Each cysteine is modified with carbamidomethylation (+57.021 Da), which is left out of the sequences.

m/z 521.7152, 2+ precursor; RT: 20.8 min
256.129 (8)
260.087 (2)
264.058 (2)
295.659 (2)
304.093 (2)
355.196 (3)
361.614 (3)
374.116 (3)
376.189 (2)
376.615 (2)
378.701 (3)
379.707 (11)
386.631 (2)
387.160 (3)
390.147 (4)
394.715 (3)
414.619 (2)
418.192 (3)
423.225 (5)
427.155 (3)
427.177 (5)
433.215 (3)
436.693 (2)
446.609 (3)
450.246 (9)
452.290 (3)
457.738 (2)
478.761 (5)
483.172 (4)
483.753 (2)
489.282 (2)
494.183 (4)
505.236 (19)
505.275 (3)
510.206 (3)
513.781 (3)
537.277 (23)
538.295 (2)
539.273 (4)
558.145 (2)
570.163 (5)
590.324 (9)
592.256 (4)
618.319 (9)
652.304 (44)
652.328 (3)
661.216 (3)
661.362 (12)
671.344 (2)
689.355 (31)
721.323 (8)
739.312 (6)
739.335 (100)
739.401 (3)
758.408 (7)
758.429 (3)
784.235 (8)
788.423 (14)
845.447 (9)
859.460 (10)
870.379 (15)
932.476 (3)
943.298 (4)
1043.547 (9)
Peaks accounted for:
m/z 450.246: y4+
m/z 537.277: y5+
m/z 652.304: y6+
m/z 739.335: y7+
m/z 870.379: y8+
m/z 304.093: b3+
m/z 433.215: y4-NH3+
m/z 721.323: y7-H2O+
m/z 427.177: y8-NH3++
m/z 260.087: internal DSG
Top hit: DGMSDSGFAR [99%]
Molecular formula: C41H63N13O17S
Precursor mass error: -2.6 ppm
Explained intensity: 43%
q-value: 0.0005
Source protein: Inosine-uridine nucleoside N-ribohydrolase (CCNA_02005, A0A0H3C7Y5)
Organism: Caulobacter vibrioides
Residues the ladder does not order: D1-G2, G7-R10
Likely interfering peptide: SPAVALSGGER (2+), giving b3+ 256.129, b4+ 355.196, y5+ 505.236, y6+ 618.319, y7+ 689.355, y8+ 788.423, y9+ 859.460

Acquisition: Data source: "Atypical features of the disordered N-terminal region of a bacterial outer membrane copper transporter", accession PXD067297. Organism: Caulobacter vibrioides NA1000. Sample conditions: strain: NA1000; medium: PYE. Protease: trypsin. The spectra were recorded on timsTOF Pro.